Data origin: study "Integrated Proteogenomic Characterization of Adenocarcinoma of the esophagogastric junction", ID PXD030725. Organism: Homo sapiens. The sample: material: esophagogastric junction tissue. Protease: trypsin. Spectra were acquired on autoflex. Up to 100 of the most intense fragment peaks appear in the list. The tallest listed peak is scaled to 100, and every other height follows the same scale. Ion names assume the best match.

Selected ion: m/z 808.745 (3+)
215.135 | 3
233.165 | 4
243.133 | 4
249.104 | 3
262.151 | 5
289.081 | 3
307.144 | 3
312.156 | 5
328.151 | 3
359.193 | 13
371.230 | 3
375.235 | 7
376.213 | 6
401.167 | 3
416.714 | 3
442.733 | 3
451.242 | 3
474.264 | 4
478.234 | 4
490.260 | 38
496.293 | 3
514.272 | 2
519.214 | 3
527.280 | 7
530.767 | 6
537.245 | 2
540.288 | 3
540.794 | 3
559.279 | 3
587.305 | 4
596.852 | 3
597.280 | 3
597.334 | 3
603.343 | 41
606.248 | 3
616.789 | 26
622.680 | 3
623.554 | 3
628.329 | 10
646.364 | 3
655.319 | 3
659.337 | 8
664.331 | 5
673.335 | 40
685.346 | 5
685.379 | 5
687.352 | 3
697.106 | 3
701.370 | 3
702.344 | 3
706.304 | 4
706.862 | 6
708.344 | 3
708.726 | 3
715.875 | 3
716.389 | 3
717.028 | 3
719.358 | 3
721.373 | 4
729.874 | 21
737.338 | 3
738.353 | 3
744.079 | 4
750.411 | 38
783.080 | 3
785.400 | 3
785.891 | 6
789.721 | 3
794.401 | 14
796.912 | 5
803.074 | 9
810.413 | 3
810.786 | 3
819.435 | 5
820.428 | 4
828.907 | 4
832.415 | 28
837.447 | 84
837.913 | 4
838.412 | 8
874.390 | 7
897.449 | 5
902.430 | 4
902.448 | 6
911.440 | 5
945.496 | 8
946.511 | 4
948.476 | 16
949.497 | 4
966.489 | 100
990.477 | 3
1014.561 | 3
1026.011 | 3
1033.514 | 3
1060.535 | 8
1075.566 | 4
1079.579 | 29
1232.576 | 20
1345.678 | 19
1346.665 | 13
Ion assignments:
- IE internal, 243.133
- y2, 262.151
- TEP internal, 328.151
- b3, 359.193
- y3, 375.235
- IDGD internal, 401.167
- b8^2+, 416.714
- y4, 490.260
- b5, 527.280
- b10^2+, 530.767
- y9^2+, 540.288
- y9^2+ isotope, 540.794
- b11^2+, 559.279
- y5, 603.343
- b12^2+, 616.789
- b6, 628.329
- b13-H2O^2+, 664.331
- b13^2+, 673.335
- b7, 685.346
- b14-NH3^2+, 721.373
- b14^2+, 729.874
- y6, 750.411
- b15-H2O^2+, 785.400
- b15-NH3^2+, 785.891
- b15^2+, 794.401
- y14^2+, 796.912
- p-NH3^3+, 803.074
- y7-H2O, 819.435
- y7-NH3, 820.428
- b16-H2O^2+, 828.907
- b8, 832.415
- y7, 837.447
- b16^2+, 837.913
- b17-H2O^2+, 902.448
- b17^2+, 911.440
- b9, 945.496
- y8-H2O, 948.476
- y8, 966.489
- y19^2+, 1033.514
- b10, 1060.535
- y9, 1079.579
- b12, 1232.576
- b13, 1345.678
Top hit: KTEPATGFIDGDLIESFLDISR (confident)
Modified residues: none
Molecular formula: C108H170N26O37
Theoretical neutral mass: 2423.2220 Da
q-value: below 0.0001
Residues whose order the peaks leave open: K1-E3, P4-A5, S21-R22